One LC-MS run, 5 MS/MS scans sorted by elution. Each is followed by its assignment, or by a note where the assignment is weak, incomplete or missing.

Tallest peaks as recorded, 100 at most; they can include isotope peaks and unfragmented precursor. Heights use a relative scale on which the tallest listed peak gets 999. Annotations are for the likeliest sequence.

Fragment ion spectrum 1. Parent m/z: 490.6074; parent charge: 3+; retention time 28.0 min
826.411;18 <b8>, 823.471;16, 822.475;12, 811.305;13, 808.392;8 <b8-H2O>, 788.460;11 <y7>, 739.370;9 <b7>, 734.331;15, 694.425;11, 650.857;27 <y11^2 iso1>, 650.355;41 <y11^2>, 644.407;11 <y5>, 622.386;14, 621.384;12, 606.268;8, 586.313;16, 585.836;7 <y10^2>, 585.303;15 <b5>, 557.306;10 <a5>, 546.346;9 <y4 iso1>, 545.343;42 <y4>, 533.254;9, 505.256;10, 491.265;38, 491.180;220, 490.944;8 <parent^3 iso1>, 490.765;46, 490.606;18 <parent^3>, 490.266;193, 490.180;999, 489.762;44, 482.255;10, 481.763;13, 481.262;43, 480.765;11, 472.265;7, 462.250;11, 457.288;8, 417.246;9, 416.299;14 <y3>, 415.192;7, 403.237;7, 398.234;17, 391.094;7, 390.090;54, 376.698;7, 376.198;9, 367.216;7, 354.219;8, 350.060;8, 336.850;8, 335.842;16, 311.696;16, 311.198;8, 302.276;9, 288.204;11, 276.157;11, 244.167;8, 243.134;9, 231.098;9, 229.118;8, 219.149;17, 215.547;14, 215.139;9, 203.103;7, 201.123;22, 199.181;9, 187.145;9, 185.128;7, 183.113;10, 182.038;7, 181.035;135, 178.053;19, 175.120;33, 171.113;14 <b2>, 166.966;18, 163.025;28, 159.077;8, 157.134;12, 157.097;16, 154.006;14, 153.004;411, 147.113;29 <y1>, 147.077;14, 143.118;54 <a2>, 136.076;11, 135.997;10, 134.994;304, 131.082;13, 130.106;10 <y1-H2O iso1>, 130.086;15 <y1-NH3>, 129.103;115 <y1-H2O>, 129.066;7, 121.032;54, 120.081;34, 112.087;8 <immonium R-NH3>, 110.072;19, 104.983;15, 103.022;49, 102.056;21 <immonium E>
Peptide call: GLEREPGSVELRK
Chance of being right: 0.90
Formula: C62H108N20O21
Intensity explained: 13%
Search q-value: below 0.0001

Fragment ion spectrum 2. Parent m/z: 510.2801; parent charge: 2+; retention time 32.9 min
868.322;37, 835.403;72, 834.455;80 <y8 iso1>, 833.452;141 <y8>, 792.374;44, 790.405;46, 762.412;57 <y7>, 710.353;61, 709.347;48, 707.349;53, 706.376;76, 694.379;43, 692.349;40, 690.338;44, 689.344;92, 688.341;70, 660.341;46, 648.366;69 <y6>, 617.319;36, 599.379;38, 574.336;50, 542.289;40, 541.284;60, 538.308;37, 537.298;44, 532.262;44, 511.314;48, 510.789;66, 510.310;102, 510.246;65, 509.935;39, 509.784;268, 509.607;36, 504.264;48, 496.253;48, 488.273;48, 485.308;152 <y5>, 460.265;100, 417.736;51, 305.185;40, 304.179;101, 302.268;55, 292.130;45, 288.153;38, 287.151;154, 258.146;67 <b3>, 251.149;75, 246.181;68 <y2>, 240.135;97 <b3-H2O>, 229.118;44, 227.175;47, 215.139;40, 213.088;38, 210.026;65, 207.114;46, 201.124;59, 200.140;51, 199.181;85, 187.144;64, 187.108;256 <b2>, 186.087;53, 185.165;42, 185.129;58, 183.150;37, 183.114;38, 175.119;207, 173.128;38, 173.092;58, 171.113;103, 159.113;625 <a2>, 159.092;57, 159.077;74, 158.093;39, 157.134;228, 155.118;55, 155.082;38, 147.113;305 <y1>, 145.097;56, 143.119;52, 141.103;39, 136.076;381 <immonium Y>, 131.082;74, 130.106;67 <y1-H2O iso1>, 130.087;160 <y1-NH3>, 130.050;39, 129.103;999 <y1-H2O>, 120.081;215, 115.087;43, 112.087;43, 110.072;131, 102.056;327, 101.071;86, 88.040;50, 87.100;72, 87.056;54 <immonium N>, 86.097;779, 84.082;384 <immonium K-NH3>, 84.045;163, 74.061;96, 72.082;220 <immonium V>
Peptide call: SVANYPAAVK
Chance of being right: 0.99
Formula: C46H74N12O14
Intensity explained: 39%
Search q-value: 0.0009

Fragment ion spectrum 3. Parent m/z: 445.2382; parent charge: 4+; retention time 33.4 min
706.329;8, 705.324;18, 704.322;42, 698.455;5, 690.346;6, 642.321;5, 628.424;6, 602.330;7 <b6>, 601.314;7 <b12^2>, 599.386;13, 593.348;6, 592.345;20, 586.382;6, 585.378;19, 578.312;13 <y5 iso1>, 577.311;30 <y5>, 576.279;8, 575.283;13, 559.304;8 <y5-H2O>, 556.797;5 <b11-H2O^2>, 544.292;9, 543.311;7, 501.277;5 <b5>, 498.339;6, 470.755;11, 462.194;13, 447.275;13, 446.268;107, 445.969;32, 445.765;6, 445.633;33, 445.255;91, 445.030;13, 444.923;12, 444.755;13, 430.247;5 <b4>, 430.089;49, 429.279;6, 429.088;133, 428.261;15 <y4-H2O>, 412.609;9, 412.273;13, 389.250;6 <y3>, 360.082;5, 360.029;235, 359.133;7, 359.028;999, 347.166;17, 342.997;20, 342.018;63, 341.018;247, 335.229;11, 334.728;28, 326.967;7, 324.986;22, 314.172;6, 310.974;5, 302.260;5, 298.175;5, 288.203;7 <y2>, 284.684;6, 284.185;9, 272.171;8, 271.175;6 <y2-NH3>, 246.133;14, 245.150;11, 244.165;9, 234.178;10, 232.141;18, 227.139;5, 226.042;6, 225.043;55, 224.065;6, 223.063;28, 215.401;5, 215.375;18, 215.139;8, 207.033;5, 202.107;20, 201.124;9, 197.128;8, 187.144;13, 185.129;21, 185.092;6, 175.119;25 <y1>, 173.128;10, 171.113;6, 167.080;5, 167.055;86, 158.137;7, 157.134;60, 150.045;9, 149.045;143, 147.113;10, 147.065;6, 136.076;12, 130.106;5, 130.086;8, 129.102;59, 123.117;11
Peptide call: KMLGATKPSESAMGTIR
Chance of being right: 0.60

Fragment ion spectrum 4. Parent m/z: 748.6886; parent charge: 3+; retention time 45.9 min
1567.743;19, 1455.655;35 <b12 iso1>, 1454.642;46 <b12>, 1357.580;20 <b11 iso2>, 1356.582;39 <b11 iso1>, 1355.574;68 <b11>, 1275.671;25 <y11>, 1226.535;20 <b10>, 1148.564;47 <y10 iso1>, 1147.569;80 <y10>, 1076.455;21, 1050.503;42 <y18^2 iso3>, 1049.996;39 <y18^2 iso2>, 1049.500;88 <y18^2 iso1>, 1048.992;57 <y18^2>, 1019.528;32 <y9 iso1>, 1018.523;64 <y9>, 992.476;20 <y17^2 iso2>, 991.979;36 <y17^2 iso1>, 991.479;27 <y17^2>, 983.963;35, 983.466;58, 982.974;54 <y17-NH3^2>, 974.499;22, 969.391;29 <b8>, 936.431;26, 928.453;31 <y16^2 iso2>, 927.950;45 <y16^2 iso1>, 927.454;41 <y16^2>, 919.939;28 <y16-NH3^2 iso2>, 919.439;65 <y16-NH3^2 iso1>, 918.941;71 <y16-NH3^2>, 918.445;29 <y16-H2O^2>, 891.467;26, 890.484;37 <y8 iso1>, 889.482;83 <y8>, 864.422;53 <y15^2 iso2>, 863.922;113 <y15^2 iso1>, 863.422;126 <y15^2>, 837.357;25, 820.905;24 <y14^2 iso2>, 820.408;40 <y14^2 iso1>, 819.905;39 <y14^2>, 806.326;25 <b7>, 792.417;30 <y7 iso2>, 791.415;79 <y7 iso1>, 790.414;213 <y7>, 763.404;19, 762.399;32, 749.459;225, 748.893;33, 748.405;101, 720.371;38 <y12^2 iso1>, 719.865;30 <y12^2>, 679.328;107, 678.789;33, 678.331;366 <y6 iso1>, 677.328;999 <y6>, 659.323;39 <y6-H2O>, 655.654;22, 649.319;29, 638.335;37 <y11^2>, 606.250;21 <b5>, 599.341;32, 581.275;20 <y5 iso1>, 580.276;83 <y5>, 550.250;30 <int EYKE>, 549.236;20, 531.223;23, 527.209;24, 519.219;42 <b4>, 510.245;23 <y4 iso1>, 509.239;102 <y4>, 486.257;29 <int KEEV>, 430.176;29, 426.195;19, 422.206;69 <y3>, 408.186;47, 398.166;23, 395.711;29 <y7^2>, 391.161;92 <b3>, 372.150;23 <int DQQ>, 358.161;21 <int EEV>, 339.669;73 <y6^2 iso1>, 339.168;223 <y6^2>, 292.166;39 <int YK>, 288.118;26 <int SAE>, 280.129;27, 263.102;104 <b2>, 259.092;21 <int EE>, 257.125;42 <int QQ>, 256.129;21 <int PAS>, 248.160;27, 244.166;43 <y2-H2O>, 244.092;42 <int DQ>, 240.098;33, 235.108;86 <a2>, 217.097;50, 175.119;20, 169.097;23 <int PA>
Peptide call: FDQQSAEYKEEVLPASC(+57.02)TK(+14.02)
Chance of being right: 0.99
Formula: C97H150N24O35S
Intensity explained: 80%

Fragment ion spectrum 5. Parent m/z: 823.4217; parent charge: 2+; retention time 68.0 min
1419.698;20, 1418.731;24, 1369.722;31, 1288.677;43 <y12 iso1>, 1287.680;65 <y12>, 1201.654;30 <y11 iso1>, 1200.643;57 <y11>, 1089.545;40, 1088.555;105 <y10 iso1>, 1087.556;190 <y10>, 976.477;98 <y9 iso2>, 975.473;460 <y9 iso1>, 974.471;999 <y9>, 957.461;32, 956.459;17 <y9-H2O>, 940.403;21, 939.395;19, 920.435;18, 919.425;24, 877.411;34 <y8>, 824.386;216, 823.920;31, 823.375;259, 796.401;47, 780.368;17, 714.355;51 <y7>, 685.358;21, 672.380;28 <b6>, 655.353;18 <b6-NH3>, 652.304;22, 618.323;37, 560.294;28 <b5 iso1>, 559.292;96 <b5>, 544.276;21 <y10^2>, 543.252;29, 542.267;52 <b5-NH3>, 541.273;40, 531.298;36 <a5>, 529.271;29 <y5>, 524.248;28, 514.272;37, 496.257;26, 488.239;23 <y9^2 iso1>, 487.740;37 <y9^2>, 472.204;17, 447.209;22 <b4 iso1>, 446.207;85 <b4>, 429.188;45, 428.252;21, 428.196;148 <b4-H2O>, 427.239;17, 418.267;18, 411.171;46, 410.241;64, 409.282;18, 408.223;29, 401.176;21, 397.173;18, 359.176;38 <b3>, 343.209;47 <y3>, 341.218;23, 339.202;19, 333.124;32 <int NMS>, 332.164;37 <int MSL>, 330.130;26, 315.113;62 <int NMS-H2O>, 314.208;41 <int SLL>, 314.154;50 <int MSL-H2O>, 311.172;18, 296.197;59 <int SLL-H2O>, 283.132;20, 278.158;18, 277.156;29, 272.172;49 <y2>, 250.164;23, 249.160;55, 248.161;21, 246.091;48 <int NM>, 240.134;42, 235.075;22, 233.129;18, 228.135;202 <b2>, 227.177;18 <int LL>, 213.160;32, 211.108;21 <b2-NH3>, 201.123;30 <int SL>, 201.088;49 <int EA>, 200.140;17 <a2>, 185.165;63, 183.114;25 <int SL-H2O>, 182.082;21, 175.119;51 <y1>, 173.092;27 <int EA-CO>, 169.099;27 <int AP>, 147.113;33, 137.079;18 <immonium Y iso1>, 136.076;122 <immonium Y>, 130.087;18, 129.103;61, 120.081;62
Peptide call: INMSLLPYGQGEAPR
Chance of being right: 0.99
Formula: C72H116N20O22S
Intensity explained: 66%
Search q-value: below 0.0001

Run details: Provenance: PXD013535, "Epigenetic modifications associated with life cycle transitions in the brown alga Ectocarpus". Organism(s): Ectocarpus siliculosus. Conditions of this sample: strain: Ec32; material: histones from isolated nuclei; extract: acid-extracted histones, SDS-PAGE gel band, protease digest. Protease for the digest: trypsin. Recorded with HCD fragmentation (instrument: Q Exactive HF-X).